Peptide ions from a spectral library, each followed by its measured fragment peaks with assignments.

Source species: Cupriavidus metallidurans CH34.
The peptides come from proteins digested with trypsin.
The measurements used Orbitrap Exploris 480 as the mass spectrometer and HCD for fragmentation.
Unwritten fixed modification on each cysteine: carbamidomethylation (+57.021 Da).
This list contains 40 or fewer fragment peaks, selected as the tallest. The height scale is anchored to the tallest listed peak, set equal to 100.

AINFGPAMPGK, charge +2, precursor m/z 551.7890
120.080	15	imm. F
129.066	8	?
129.102	28	y1-H2O
130.086	12	y1-NH3
136.076	14	?
141.102	6	PA-CO internal
147.113	27	y1
155.082	7	GP internal
157.133	100	a2
159.092	6	?
169.098	7	PA internal
169.134	7	?
175.119	12	?
185.128	45	b2
185.165	9	?
187.144	29	?
199.180	19	?
204.135	7	y2
213.160	7	?
215.139	13	?
226.119	7	GPA internal
227.175	7	?
234.123	11	?
246.181	24	?
268.165	14	?
286.176	9	?
288.202	11	?
299.171	11	b3
301.187	57	y3
361.208	8	?
432.227	6	y4
590.276	12	?
600.316	9	b6
657.337	14	y7
703.362	23	?
816.449	8	?
875.454	8	?
889.493	9	?
917.495	8	?
918.467	7	?
Confidence: 0.99

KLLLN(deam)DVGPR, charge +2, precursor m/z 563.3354
120.081	8	?
129.102	100	?
130.087	20	?
136.076	16	?
147.113	46	?
171.112	9	?
175.119	14	y1
187.108	8	DV-CO internal
197.165	25	?
199.180	8	LL-CO internal
212.103	7	?
215.104	8	DV internal
227.175	9	LL internal
238.117	13	?
242.186	9	b2
244.164	7	?
256.131	6	?
260.196	20	?
337.262	8	b3-H2O
344.186	6	?
355.274	7	b3
367.163	7	?
373.279	8	?
428.259	37	y4
470.202	6	?
499.297	8	y9²⁺
533.797	6	?
543.282	29	y5
640.290	17	?
658.316	46	y6
659.310	12	?
716.456	7	?
725.387	8	?
732.322	6	?
753.381	26	y7-H2O
771.404	33	y7
866.470	12	y8-H2O
884.487	56	y8
927.548	6	?
997.571	28	y9
Confidence: 0.98

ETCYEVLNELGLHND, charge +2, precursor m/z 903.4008
169.134	27	?
173.128	58	?
175.119	33	?
201.088	39	?
201.123	68	?
213.086	26	b2-H2O
218.150	27	?
272.160	31	?
293.113	36	YE internal
296.107	34	?
333.180	27	?
355.108	41	?
373.117	75	b3-H2O
385.144	93	y3
391.127	25	b3
445.170	25	?
453.144	42	CYE internal
455.228	23	?
503.283	42	?
516.208	24	?
536.184	26	b4-H2O
555.258	54	y5
602.350	24	?
665.224	23	b5-H2O
668.336	43	y6
689.328	24	?
741.450	27	?
779.356	22	y7-H2O
885.469	22	?
911.419	52	y8
986.531	100	?
987.514	28	?
1024.498	68	y9
1123.579	39	y10
1190.630	26	?
1234.604	24	y11-H2O
1252.618	29	y11
1277.640	34	?
1376.766	23	?
1415.672	27	y12
Confidence: 0.99

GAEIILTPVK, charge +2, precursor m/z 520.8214
110.071	88	?
120.081	100	?
129.066	51	b2
129.102	82	y1-H2O
130.066	12	?
130.086	23	y1-NH3
136.076	53	?
143.118	12	?
147.113	39	y1
158.092	11	?
159.092	24	?
169.097	14	?
169.134	10	?
171.113	12	?
171.150	30	?
173.129	11	?
175.119	37	?
183.150	12	?
185.165	13	?
187.145	16	?
191.082	12	?
197.129	23	?
199.181	12	?
201.124	11	?
215.139	22	?
227.176	10	?
246.126	9	?
258.109	38	b3
343.236	56	y3
371.195	13	b4
384.212	10	?
444.284	26	y4
517.275	10	?
557.368	17	y5
630.359	16	?
670.453	28	y6
693.358	23	?
767.413	13	?
783.540	17	y7
841.392	12	?
Confidence: 0.99